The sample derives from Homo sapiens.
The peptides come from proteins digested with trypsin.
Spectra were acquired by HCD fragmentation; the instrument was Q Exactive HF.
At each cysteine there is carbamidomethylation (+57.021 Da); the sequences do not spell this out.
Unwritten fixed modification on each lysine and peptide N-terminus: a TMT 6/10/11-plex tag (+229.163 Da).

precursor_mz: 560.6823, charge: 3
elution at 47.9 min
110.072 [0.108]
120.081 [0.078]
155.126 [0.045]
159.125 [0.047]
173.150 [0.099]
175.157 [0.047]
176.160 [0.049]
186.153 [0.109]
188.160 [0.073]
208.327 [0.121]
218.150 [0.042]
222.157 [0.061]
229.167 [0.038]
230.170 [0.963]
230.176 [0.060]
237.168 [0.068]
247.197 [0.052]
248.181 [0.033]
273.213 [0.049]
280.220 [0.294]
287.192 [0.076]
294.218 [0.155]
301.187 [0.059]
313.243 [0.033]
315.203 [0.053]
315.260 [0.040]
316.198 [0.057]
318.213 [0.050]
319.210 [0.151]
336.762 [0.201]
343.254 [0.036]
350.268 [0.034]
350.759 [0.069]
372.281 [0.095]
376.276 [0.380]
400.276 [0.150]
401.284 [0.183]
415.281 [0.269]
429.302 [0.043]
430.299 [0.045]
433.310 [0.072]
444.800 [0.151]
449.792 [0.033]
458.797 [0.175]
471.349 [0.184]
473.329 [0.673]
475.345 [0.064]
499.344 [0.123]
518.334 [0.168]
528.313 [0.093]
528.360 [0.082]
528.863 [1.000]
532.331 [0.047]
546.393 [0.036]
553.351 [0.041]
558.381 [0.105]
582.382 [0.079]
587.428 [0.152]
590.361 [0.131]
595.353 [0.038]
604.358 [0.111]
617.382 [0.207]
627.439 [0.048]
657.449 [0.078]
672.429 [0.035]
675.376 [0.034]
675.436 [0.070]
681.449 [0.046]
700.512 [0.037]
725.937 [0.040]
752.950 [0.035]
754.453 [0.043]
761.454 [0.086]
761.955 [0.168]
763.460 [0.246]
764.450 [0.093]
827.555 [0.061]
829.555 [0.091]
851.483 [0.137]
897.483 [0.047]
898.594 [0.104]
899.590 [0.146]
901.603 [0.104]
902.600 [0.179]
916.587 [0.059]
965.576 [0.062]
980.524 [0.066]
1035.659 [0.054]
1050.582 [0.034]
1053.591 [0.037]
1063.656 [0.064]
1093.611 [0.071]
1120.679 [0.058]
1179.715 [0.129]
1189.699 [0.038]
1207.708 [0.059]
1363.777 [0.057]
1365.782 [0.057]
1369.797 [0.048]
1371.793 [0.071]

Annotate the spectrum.
mz,ion
376.28,y1 +K
473.33,y2 +P
237.17,y2++
617.38,y4 +GS
764.45,y5 +F
851.48,y6 +S
980.52,y7 +E
1093.61,y8 +I
587.43,b1 +K
294.22,b1++
700.51,b2 +I
350.76,b2++
829.56,b3 +E
415.28,b3++
916.59,b4 +S
458.80,b4++
1063.66,b5 +F
532.33,b5++
1120.68,b6 +G
1207.71,b7 +S
604.36,b7++
449.79,b4-H2O++
1189.70,b7-H2O
595.35,b7-H2O++
1035.66,a5
1179.72,a7
120.08,imm F
230.17,tag ion

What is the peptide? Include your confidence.
KIESFGSPK (confidence 99%)